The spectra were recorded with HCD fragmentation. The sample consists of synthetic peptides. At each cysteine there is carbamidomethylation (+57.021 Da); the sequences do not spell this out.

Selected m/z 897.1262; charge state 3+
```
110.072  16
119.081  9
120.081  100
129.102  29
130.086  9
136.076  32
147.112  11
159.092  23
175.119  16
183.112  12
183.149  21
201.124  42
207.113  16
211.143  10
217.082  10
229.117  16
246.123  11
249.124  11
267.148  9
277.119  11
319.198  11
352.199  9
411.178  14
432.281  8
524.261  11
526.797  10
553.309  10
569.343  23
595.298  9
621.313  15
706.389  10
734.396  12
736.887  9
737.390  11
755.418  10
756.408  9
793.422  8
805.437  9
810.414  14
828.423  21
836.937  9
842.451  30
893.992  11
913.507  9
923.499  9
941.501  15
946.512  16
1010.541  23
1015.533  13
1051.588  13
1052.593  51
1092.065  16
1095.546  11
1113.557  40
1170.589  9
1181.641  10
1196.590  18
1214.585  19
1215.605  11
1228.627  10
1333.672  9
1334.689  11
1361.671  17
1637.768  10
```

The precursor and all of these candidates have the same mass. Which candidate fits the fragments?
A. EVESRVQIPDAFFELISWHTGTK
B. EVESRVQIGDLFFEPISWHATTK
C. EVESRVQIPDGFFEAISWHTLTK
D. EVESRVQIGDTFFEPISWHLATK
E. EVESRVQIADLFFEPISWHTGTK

D, EVESRVQIGDTFFEPISWHLATK. Ion types: b and y; matched: 4 for A, 5 for B, 4 for C, 16 for D and 4 for E.

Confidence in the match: very strong
Peak annotations: 120.08 is imm. F, 1052.59 is y9, 201.12 is a2, 1113.56 is b10, 842.45 is y7, 129.10 is y1-H2O, 569.34 is y5, 159.09 is imm. W, 828.42 is b7, 183.15 is PI-CO internal, 1214.59 is b11, 1196.59 is b11-H2O, 1361.67 is b12, 110.07 is imm. H, 229.12 is b2, 621.31 is PISWH internal, 941.50 is b8, 810.41 is b7-H2O, 411.18 is SWH internal, 734.40 is PISWHL internal, 277.12 is FE internal, 147.11 is y1, 249.12 is TF internal, 1095.55 is b10-H2O, 319.20 is y3, 524.26 is ISWH internal, 1181.64 is y10, 211.14 is PI internal, 217.08 is ES internal, 526.80 is y9++, 755.42 is y6, 1637.77 is b14, 923.50 is b8-H2O, 130.09 is y1-NH3, 1333.67 is a12, 913.51 is a8, 432.28 is y4